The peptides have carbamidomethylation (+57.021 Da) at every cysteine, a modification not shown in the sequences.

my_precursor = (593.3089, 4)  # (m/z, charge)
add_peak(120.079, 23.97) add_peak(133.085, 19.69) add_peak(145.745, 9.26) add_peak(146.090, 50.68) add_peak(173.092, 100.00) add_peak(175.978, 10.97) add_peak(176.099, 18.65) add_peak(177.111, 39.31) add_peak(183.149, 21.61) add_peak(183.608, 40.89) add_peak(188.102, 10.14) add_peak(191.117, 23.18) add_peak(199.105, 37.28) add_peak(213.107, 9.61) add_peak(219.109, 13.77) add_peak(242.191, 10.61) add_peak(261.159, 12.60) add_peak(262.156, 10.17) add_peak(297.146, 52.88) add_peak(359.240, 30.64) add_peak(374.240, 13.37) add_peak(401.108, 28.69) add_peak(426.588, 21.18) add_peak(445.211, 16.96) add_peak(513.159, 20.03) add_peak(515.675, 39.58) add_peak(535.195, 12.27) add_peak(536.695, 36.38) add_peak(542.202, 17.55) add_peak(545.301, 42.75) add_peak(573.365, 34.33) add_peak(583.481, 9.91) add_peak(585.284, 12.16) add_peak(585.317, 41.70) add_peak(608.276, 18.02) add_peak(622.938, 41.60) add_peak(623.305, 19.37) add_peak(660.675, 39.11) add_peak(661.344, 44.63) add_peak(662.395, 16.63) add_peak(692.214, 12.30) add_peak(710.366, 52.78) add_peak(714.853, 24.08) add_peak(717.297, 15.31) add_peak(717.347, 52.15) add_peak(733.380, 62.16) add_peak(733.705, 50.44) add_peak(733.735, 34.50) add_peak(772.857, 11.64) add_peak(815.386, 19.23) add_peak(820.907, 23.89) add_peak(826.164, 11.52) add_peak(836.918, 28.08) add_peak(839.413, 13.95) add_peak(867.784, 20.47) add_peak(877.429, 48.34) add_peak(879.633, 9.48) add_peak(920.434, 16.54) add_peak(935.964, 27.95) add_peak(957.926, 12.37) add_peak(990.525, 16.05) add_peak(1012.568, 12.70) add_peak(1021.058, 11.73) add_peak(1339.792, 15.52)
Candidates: no confident match
Measured neutral mass: 2369.206 Da

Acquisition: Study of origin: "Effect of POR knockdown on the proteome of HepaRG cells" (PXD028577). Sample species: Homo sapiens. Peptides were produced with trypsin as the protease. Source instrument: 6550 iFunnel Q-TOF LC/MS.